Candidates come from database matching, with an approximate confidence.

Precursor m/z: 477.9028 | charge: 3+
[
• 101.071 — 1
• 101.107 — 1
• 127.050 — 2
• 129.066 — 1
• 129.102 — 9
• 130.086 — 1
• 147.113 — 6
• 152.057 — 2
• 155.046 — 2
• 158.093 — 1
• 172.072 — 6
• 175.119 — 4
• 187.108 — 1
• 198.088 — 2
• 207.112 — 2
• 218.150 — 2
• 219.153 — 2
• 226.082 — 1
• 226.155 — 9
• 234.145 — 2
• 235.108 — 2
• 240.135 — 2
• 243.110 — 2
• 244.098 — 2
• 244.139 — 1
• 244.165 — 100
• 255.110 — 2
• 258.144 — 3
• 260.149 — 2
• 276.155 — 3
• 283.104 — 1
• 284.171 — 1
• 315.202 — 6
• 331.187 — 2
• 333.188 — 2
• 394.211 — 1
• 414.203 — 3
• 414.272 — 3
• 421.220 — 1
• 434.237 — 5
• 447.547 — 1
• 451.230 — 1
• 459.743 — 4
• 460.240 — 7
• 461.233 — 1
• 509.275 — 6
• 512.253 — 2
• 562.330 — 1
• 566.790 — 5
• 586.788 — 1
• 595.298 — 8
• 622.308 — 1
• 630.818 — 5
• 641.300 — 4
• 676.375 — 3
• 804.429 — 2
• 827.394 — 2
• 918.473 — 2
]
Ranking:
1) GNAGDVNQNKTTGR - very high, 99%
Modified residues: none; Molecular formula: C55H94N22O23; Matched intensity: 26%; Bonds covered: 11 of 13; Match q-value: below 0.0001; Source protein: DUF7088 domain-containing protein (Amuc_0005, B2UL63); Protein positions: 426-439; Taxon: Akkermansia muciniphila; Measured neutral mass: 1430.687 Da; Stretches of unproven order: G1-N2, T12-G13
Fragment annotation: 175.119 y1, 333.188 y3, 434.237 y4, 562.330 y5, 676.375 y6, 804.429 y7, 918.473 y8, 459.743 y8^2+, 509.275 y9^2+, 566.790 y10^2+, 595.298 y11^2+, 630.818 y12^2+, 172.072 b2, 243.110 b3, 158.093 y1-17, 394.211 y7-17^2+, 451.230 y8-17^2+, 586.788 y11-17^2+, 622.308 y12-17^2+, 155.046 b2-17, 226.082 b3-17, 283.104 b4-17, 101.071 imm. Q, 101.107 imm. K

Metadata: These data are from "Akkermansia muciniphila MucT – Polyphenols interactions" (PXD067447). This sample is of Akkermansia muciniphila ATCC BAA-835 origin. Enzyme: trypsin. Fragmentation: HCD; instrument: Orbitrap Exploris 480.